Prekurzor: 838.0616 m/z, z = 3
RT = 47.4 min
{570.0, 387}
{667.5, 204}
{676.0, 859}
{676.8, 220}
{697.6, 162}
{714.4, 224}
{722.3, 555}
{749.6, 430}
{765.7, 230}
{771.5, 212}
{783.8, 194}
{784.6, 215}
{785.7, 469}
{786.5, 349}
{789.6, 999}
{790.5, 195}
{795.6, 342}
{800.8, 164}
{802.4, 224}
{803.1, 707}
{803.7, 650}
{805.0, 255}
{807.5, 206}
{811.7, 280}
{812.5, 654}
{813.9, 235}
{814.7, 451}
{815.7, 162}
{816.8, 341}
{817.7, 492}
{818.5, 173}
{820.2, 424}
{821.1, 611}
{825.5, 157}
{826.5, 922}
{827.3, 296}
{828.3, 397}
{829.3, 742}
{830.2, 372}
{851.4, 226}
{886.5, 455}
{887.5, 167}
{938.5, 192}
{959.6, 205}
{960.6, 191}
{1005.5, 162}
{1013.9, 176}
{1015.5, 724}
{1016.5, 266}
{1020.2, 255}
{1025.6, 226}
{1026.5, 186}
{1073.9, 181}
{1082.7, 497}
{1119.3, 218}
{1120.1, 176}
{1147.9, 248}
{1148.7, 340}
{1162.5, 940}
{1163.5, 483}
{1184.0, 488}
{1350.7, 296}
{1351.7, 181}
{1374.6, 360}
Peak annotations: b20^3 789.6; b9 1162.5; y12^2 676.0; b8 1015.5; b18^3 722.3; b18^2 1082.7; b20^2 1184.0; b9+i 1163.5; b7 886.5; y13^2 749.6; y10^2 570.0; b11 1374.6; y12 1350.7; b8+i 1016.5; y18^2 1020.2; b19^2 1147.9; y14^2 813.9; y7 851.4; y9 1025.6; y6 714.4; b6 771.5; y8 938.5; y9+i 1026.5; y12+i 1351.7; b17^2 1013.9; b7+i 887.5
Suggested sequence: [Carbamidomethyl]-LRFPAEDEFPDLSSHNNHMAK (50%); or LRFPAE[Carbamidomethyl]DEFPDLSSHNNHMAK (5%)
The fragments leave the site open.
Measured neutral mass: 2511.163 Da

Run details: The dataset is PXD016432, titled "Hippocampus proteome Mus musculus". Organism(s): Mus musculus. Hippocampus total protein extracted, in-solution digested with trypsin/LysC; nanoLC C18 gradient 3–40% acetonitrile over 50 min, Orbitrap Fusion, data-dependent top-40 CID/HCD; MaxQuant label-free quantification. Protease used: trypsin. Spectra were recorded on Orbitrap Fusion ETD using CID fragmentation. Expect fragment mass errors of up to 0.5 m/z.